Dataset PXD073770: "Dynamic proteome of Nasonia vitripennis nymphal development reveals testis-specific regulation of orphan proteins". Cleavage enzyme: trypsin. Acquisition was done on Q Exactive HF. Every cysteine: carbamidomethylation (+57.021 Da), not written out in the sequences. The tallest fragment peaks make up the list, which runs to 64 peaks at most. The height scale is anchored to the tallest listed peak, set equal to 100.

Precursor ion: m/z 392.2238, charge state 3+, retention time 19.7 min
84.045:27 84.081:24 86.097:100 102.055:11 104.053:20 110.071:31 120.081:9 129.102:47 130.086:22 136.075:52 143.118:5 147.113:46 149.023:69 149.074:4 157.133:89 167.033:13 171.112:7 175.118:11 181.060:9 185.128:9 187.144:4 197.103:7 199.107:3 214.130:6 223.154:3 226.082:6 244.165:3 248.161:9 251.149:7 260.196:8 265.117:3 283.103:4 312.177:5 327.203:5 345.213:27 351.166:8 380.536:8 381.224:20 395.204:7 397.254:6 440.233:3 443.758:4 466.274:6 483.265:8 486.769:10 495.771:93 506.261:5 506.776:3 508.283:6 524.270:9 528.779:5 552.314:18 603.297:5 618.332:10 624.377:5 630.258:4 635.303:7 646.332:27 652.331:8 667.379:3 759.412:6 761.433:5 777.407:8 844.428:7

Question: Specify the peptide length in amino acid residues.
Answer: Its length is 11 residues.

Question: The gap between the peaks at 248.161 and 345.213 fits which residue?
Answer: The gap is 97.052, which matches proline (P), residue mass 97.053.

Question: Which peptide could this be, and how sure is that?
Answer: AIGRPATYPTK
How sure: 0.99
Other contenders: none

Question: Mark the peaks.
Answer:
y1: 147.113
y2: 248.161
y3: 345.213
y7: 777.407
y9++: 495.771
y10++: 552.314
b2: 185.128
y1-H2O: 129.102
y1-NH3: 130.086
y3-H2O: 327.203
y9-H2O++: 486.769
b4-NH3: 381.224
b10-NH3++: 506.261
a2: 157.133
int. IG-CO: 143.118
int. IG: 171.112
int. PT: 199.107
int. GR: 214.130
int. TY: 265.117
K-NH3 immonium: 84.081
L/I immonium: 86.097
Y immonium: 136.075

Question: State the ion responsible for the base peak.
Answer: m/z 86.097: L/I immonium, the immonium ion of leucine or isoleucine.

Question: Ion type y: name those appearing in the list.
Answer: y1, y2, y3, y7, y9 and y10.